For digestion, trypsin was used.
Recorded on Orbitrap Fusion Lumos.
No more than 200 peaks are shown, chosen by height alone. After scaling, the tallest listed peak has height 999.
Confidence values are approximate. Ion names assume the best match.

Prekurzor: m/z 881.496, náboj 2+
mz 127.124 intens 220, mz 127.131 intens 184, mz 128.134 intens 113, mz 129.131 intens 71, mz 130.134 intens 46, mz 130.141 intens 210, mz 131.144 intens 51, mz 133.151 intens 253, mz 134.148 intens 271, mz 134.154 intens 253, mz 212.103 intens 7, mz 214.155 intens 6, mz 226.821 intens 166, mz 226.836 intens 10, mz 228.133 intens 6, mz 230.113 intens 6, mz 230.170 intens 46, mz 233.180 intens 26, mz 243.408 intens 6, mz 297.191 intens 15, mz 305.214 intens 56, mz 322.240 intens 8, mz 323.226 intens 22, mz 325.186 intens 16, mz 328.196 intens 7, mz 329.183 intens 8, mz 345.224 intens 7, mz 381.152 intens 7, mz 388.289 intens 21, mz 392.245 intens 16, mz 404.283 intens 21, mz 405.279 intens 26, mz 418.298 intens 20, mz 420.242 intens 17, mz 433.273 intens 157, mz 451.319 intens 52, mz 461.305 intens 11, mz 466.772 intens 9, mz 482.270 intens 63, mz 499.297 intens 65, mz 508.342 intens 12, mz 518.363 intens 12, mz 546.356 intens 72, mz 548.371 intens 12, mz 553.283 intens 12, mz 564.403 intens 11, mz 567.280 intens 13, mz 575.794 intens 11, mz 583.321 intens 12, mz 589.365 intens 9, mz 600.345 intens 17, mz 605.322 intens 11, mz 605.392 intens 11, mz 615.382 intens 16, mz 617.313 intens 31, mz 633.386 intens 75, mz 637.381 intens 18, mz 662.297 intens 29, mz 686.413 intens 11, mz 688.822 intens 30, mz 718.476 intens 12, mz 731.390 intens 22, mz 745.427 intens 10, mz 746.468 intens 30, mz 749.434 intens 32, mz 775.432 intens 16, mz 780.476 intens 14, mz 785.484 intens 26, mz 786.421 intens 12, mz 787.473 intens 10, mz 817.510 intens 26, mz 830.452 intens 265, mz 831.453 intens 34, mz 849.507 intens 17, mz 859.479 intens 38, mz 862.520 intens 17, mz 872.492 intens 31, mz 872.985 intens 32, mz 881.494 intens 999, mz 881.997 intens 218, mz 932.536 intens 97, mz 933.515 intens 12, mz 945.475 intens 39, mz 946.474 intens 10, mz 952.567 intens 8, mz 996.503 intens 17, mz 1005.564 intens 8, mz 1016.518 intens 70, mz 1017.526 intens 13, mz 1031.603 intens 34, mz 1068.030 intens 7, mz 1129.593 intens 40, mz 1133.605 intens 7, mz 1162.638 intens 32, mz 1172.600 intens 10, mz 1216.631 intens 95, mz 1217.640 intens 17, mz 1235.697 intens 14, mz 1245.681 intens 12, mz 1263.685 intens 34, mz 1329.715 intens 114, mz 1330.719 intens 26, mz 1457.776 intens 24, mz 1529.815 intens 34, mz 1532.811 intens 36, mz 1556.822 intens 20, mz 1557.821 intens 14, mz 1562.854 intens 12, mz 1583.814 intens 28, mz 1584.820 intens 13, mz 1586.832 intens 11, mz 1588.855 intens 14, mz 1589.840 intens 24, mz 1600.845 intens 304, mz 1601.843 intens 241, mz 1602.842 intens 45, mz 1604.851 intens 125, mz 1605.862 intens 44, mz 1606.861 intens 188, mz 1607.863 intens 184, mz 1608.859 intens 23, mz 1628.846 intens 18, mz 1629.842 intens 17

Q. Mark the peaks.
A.
345.224 y3
499.297 y5
600.345 y6
731.390 y7
830.452 y8
945.475 y9
1016.518 y10
1129.593 y11
1216.631 y12
1329.715 y13
433.273 b1
546.356 b2
633.386 b3
746.468 b4
817.510 b5
932.536 b6
1031.603 b7
1162.638 b8
1263.685 b9
328.196 y3-NH3
482.270 y5-NH3
583.321 y6-NH3
615.382 b3-H2O
1245.681 b9-H2O
405.279 a1
518.363 a2
605.392 a3
718.476 a4
1235.697 a9
872.492 prec-H2O^2
881.494 prec^2
212.103 int(PGG)
228.133 int(GGI)
325.186 int(PGGI)
305.214 whole tag
127.124 tag reporter
127.131 tag reporter
128.134 tag reporter
129.131 tag reporter
130.134 tag reporter
130.141 tag reporter
131.144 tag reporter
133.151 tag reporter
134.148 tag reporter
134.154 tag reporter
831.453 y8 isotope
881.997 prec^2 isotope
946.474 y9 isotope
1017.526 y10 isotope
1217.640 y12 isotope
1330.719 y13 isotope

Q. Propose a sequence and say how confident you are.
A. (tmtpro)-QLSIADVMTPGGIR
Confidence in the match: near certain, 99%

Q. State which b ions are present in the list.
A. b1, b2, b3, b4, b5, b6, b7, b8 and b9.

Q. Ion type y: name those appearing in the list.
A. y3, y5, y6, y7, y8, y9, y10, y11, y12 and y13.

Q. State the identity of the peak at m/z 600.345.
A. Ion: y6. m/z: 600.345. Corresponds to the last 6 residues (TPGGIR), charge 1+.

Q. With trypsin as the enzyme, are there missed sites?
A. Missed cleavages: none.